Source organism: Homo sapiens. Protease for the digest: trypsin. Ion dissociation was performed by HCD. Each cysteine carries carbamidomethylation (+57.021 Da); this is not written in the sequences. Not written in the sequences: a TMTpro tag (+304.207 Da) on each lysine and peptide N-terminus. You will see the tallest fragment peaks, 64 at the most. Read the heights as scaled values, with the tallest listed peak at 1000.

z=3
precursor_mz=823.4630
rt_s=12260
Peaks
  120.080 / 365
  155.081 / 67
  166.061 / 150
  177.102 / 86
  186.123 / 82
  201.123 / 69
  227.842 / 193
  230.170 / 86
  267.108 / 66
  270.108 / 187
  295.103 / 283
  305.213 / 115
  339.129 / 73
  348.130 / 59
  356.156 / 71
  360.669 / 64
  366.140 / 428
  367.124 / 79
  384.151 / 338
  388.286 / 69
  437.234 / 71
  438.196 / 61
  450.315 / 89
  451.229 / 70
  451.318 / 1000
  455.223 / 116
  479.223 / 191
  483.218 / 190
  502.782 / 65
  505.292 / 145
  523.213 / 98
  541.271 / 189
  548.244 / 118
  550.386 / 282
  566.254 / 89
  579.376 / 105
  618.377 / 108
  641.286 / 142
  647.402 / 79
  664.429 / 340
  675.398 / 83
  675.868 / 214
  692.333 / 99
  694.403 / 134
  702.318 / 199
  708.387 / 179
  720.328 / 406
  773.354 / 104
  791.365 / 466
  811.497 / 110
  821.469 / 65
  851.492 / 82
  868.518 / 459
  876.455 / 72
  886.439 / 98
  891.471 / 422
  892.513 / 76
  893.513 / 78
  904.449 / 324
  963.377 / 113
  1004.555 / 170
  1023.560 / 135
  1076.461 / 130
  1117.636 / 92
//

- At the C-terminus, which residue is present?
  Lysine (K)

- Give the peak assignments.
  y1 +K at 451.32, y2 +Q at 579.38, y3 +D at 694.40, y6 +SLE at 1023.56, b2 +AE at 505.29, b3 +L at 618.38, b4 +G at 675.40, b6 +TD at 891.47, b7 +L at 1004.56, b8 +L at 1117.64, a4 at 647.40, whole tag at 305.21

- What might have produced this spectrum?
  1) AELGTDLLSQLSLEDQK	almost certain, 99%